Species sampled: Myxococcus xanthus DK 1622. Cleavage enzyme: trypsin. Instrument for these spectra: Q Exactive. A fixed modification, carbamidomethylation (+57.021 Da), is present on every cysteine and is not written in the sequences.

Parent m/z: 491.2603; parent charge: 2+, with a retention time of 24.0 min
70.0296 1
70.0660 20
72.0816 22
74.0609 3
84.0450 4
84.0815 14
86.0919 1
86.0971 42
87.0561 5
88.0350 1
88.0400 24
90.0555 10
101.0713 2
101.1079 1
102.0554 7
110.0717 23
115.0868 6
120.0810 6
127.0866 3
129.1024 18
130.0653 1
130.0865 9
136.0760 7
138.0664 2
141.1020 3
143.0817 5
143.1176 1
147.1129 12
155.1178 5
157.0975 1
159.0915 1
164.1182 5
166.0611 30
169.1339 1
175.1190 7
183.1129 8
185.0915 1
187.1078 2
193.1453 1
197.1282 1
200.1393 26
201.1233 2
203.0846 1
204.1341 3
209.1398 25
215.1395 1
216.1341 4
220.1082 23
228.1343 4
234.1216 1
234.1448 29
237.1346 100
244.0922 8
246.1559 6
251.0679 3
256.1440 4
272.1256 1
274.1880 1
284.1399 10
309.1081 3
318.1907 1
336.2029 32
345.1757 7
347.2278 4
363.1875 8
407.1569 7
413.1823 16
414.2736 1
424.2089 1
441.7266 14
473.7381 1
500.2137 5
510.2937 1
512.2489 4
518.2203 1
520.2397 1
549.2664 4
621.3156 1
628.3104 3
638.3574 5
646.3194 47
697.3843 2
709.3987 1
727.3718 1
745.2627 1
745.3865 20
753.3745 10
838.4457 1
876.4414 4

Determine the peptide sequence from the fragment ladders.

With a charge of 2+, the precursor at m/z 491.2603 amounts to 980.506 Da as a neutral molecule.

From the C-terminus, the y series, with water plus one proton (19.018) as its origin:
y1 147.1129: +128.0951 = K
y2 234.1448: +87.0319 = S
y3 363.1875: +129.0427 = E
y4 549.2664: +186.0789 = W
y5 646.3194: +97.0530 = P
y6 745.3865: +99.0671 = V
What remains between the final y ion and the whole peptide (MH+)? 236.13 = a gap that may be H + V (this step gives no order)

b ladder from the N-terminus, baseline proton = 1.007:
b2 237.1346: +236.1273 = a gap that may be H + V (this step gives no order)
b3 336.2029: +99.0683 = V

Sequence with mass gaps: <gap 236.1273>VPWESK.

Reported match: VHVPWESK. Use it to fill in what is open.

Gap 236.1273 -> VH (236.127)
Its calculated mass is 980.508 Da, and the precursor gives 980.506.

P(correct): 0.99
Explained peaks:
| m/z | ion |
|---|---|
| 70.0660 | immonium P |
| 72.0816 | immonium V |
| 84.0450 | immonium E-H2O |
| 84.0815 | immonium K-NH3 |
| 101.1079 | immonium K |
| 102.0554 | immonium E |
| 110.0717 | immonium H |
| 129.1024 | y1-H2O |
| 130.0865 | y1-NH3 |
| 147.1129 | y1 |
| 159.0915 | immonium W |
| 169.1339 | internal VP-CO |
| 197.1282 | internal VP |
| 209.1398 | a2 |
| 216.1341 | y2-H2O |
| 234.1448 | y2 |
| 237.1346 | b2 |
| 256.1440 | internal PW-CO |
| 284.1399 | internal PW |
| 318.1907 | b3-H2O |
| 336.2029 | b3 |
| 345.1757 | y3-H2O |
| 363.1875 | y3 |
| 413.1823 | internal PWE |
| 441.7266 | y7²⁺ |
| 500.2137 | internal PWES |
| 512.2489 | internal VPWE |
| 549.2664 | y4 |
| 628.3104 | y5-H2O |
| 646.3194 | y5 |
| 727.3718 | y6-H2O |
| 745.3865 | y6 |